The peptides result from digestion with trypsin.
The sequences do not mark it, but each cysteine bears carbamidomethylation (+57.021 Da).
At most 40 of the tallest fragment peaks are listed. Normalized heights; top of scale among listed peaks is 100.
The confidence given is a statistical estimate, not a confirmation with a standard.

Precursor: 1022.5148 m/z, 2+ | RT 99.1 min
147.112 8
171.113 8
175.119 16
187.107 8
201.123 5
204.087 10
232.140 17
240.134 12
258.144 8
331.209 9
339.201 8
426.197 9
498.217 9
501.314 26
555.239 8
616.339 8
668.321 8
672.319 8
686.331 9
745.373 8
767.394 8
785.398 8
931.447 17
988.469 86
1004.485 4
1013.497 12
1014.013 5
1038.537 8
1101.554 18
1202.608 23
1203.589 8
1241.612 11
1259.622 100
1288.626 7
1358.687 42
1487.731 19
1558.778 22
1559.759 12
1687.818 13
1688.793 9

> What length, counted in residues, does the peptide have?
Residue count: 21.

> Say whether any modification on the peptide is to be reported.
None.

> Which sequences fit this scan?
GISVEAEVGTIGGEEDGIVGR
Assignment confidence: almost certain

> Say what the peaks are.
{"y13": 1259.622, "y10": 988.469, "y14": 1358.687, "y5": 501.314, "y12": 1202.608, "y16": 1558.778, "y15": 1487.731, "y11": 1101.554, "y9": 931.447, "y2": 232.140, "y1": 175.119, "y17": 1687.818, "b3-H2O": 240.134, "y13-H2O": 1241.612, "y3": 331.209, "b7": 686.331, "b8": 785.398, "b3": 258.144, "b8-H2O": 767.394, "b2": 171.113, "internal SV": 187.107, "b11-H2O": 1038.537, "b4-H2O": 339.201, "b7-H2O": 668.321, "y6": 616.339, "internal IS": 201.123}

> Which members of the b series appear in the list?
b2, b3, b7 and b8.

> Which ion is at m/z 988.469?
That peak, m/z 988.469, is y10: the last 10 residues (GGEEDGIVGR), charge 1+.

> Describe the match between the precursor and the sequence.
Referenced to the computed m/z of 1022.5133, the error is +1.5 ppm.